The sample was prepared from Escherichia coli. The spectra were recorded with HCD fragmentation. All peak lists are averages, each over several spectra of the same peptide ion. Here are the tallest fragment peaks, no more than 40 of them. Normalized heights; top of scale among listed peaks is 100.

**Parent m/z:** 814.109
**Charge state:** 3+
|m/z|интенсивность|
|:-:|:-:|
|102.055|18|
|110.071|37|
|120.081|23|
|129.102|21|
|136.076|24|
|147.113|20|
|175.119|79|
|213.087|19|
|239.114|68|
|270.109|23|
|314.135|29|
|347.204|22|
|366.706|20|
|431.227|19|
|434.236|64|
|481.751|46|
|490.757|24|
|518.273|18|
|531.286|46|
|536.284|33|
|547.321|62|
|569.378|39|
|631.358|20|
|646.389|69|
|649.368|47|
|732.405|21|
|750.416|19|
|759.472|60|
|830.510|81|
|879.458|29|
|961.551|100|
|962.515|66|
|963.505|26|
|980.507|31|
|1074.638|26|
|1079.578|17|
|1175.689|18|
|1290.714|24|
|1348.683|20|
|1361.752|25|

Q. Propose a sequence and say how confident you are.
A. HTPTVLTETVADTLMALVLSTAR
Estimated confidence: firm
Could also be: none close

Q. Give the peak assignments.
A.
* 102.055 = imm E
* 110.071 = imm H
* 175.119 = y1
* 239.114 = b2
* 347.204 = y3
* 366.706 = b7-H2O++
* 431.227 = b8-H2O++
* 434.236 = y4
* 481.751 = b9-H2O++
* 490.757 = b9++
* 518.273 = b5-H2O
* 531.286 = b10-H2O++
* 536.284 = b5
* 547.321 = y5
* 631.358 = b6-H2O
* 646.389 = y6
* 649.368 = b6
* 732.405 = b7-H2O
* 750.416 = b7
* 759.472 = y7
* 830.510 = y8
* 879.458 = b8
* 961.551 = y9
* 980.507 = b9
* 1074.638 = y10
* 1079.578 = b10
* 1175.689 = y11
* 1290.714 = y12
* 1348.683 = b13-H2O
* 1361.752 = y13